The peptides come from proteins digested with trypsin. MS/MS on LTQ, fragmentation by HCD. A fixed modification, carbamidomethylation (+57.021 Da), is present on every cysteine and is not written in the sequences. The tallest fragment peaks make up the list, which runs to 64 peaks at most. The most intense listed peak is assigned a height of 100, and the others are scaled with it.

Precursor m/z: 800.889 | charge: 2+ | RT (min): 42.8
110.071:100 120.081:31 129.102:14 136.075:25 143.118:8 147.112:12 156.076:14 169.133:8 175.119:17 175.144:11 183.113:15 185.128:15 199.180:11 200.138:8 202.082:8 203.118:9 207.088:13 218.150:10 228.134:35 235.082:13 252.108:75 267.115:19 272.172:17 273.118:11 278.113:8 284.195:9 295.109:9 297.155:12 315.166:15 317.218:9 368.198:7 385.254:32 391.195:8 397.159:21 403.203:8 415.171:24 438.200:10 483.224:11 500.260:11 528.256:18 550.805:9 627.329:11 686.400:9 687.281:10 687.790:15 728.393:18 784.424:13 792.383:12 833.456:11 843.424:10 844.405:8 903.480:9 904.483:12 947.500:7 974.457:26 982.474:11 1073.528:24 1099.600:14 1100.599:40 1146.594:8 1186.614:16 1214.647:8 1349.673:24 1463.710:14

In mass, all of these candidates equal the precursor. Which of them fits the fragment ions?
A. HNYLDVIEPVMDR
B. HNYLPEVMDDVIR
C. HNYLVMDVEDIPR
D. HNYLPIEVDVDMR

Option C, HNYLVMDVEDIPR. Looking at matched b and y ions, we get 8 for A, 8 for B, 14 for C and 8 for D.

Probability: 90%
Ion assignments: immonium H at 110.071, immonium Y at 136.075, y1 at 175.119, b2-NH3 at 235.082, b2 at 252.108, y2 at 272.172, int NY at 278.113, y3 at 385.254, int NYL at 391.195, b3-H2O at 397.159, b3 at 415.171, a4 at 500.260, b4 at 528.256, b5 at 627.329, y6 at 728.393, precursor-NH3++ at 792.383, y7 at 843.424, y8 at 974.457, y9 at 1073.528, y10 at 1186.614, y11 at 1349.673, y12 at 1463.710
Probable second peptide in the scan: LNSANPVADAESIVAK/2 at m/z 799.93, with y1 at 147.112, y2 at 218.150, b2 at 228.134, b3 at 315.166, y3 at 317.218, y9 at 903.480, y11 at 1099.600